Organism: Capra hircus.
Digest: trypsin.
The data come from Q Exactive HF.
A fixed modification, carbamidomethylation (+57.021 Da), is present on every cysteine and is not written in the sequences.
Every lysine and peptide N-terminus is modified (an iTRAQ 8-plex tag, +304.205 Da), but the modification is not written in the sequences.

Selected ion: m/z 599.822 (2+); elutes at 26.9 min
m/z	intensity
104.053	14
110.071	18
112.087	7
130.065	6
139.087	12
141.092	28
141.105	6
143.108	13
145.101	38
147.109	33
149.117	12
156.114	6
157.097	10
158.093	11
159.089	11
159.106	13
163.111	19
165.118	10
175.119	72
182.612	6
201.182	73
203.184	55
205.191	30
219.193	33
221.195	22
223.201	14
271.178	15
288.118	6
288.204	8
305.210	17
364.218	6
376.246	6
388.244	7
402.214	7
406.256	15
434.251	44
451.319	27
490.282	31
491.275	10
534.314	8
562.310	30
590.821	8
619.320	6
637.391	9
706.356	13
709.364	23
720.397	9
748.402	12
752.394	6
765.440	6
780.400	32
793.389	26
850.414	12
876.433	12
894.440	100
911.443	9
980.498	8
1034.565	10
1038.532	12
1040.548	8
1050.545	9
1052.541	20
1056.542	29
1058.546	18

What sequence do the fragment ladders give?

Converting the precursor at m/z 599.822 (2+) to neutral mass gives 1197.629 Da.

y series | from C-terminus | start H2O + H+ (19.018):
y1 175.119: +156.101 = R
y2 288.204: +113.085 = L/I
y4 490.282: +202.078 = perhaps A + M, or D + S, or T + T (order unknown)
y5 619.320: +129.038 = E
y6 706.356: +87.036 = S
y7 793.389: +87.033 = S
Intact peptide (MH+) less the final y ion: 405.25 = T with the terminal +304.21

b series read N-terminus first; origin at a proton (1.007):
b1 406.256: +405.249 = T with the terminal +304.21
b 709.364: +303.108 = an unassigned stretch
b 780.400: +71.036 = A
b 911.443: +131.043 = M
From the last b ion to the whole peptide (MH+, less water): 269.18 = perhaps L/I + R (order unknown)

The matched peptide reads TSSEAMLR and has a calculated mass of 1197.633 Da. The mass differences alone cannot distinguish L from I.

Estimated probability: 99%
Fragment matches:
175.119  y1
288.204  y2
490.282  y4
619.320  y5
706.356  y6
793.389  y7
406.256  b1
709.364  b4
780.400  b5
911.443  b6
158.093  y1-NH3
271.178  y2-NH3
402.214  y3-NH3
562.310  b3-H2O
590.821  prec-H2O^2+
288.118  internal SEA
104.053  M immonium
112.087  R-NH3 immonium